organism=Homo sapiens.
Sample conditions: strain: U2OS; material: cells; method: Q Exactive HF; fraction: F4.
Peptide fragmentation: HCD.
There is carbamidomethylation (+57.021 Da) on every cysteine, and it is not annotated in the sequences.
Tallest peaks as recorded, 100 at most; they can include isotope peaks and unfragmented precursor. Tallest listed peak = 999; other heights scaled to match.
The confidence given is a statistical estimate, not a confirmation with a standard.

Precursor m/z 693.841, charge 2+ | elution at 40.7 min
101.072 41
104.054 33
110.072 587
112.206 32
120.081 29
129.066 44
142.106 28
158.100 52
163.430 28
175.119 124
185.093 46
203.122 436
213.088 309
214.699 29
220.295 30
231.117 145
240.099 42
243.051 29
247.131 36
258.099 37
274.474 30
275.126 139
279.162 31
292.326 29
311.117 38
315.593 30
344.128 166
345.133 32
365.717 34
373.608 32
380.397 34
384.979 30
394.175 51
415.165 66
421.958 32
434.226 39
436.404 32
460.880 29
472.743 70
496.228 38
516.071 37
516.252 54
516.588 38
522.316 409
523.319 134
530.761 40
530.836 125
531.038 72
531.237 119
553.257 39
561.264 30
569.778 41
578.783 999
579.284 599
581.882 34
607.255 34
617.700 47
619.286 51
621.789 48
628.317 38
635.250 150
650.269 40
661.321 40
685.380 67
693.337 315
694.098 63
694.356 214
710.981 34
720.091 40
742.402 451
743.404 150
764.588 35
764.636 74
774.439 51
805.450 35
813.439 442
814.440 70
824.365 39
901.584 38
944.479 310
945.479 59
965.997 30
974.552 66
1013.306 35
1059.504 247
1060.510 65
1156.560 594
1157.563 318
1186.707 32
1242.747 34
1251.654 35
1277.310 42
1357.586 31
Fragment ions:
- y10++, 578.78
- y10++ 13C, 579.28
- y10, 1156.56
- H immonium, 110.07
- y6, 742.40
- y7, 813.44
- a2, 203.12
- y4, 522.32
- y10 13C, 1157.56
- y8, 944.48
- internal-PD, 213.09
- y9, 1059.50
- internal-PDM, 344.13
- internal-PDMAGY, 635.25
- y6 13C, 743.40
- b2, 231.12
- y4 13C, 523.32
- y1, 175.12
- y8++, 472.74
- y7 13C, 814.44
- y5, 685.38
- internal-PDMA, 415.17
- y9 13C, 1060.51
- y8 13C, 945.48
- internal-PD-CO, 185.09
- internal-AG, 129.07
- y10-H2O++, 569.78
- internal-AG-CO, 101.07
- y11++, 628.32
- M immonium, 104.05
- internal-PDM 13C, 345.13
Top hit: MVPDMAGYPHIR (confidence 99%)
Modifications: none
Chemical formula: C61H95N17O16S2
Theoretical neutral mass: 1385.6584 Da
Bond coverage: 9 of 11
Protein's organism: Homo sapiens
Observed mass: 1385.667 Da